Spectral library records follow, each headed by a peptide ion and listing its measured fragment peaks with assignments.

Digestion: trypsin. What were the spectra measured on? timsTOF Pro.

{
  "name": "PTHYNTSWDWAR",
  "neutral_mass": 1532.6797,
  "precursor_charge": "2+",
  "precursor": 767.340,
  "masses": [318.149,336.162,432.228,572.253,574.176,613.265,638.800,644.785,653.790,660.332,665.282,668.253,668.288,672.287,696.794,699.289,701.788,718.816,719.310,720.324,733.334,736.824,737.316,744.836,749.328,749.830,758.338,758.836,759.334,760.398,769.314,799.315,820.368,921.418,1002.481,1035.452,1072.457,1089.526,1101.452,1198.514],
  "heights": [15.7,40.7,31.5,20.7,23.6,28.4,20.3,29.9,65.7,23.3,16.0,16.3,100.0,19.1,19.8,21.6,45.6,20.4,59.9,27.5,24.4,56.6,17.7,58.2,22.9,23.9,51.4,62.1,72.0,34.7,58.4,20.0,20.7,26.5,15.9,71.3,16.6,16.6,16.4,50.3],
  "assignment": ["b3-H2O","b3","y3","","","b5","","","","","","","y10²⁺","","","","","y11²⁺","","","y5","","","","","","precursor-H2O²⁺","precursor-NH3²⁺","precursor-NH3²⁺+i","","","","y6","y7","","y8","","","","y9"]
}
Probability: 0.99

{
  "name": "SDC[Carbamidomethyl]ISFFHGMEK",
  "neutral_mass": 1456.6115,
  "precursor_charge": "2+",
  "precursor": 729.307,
  "masses": [246.122,272.085,357.170,363.093,366.100,385.166,407.189,432.198,448.177,455.173,464.211,466.213,476.177,489.218,519.227,563.216,564.210,601.271,602.234,606.800,619.271,628.278,686.290,690.779,692.260,705.303,720.296,720.801,721.325,748.335,749.301,836.332,877.390,895.402,964.419,982.433,994.399,1051.423,1095.515,1255.548],
  "heights": [6.3,9.0,7.3,42.7,4.1,17.5,5.2,4.6,4.9,8.0,44.2,4.1,10.9,4.9,5.1,4.3,8.0,36.7,6.3,3.9,4.1,20.6,6.4,4.2,9.5,3.9,12.5,15.2,4.6,51.1,5.0,6.5,3.9,28.0,8.8,100.0,12.7,5.9,21.7,4.8],
  "assignment": ["","","","b3","","","y3","int(FFH)","","","y4","","b4","int(FFHG)","int(SFFH)","b5","","y5","","","y10-H2O²⁺","y10²⁺","","","b6-H2O","","precursor-H2O²⁺","precursor-NH3²⁺","","y6","","","y7-H2O","y7","y8-H2O","y8","b8","b9","y9","y10"]
}
Probability: 0.99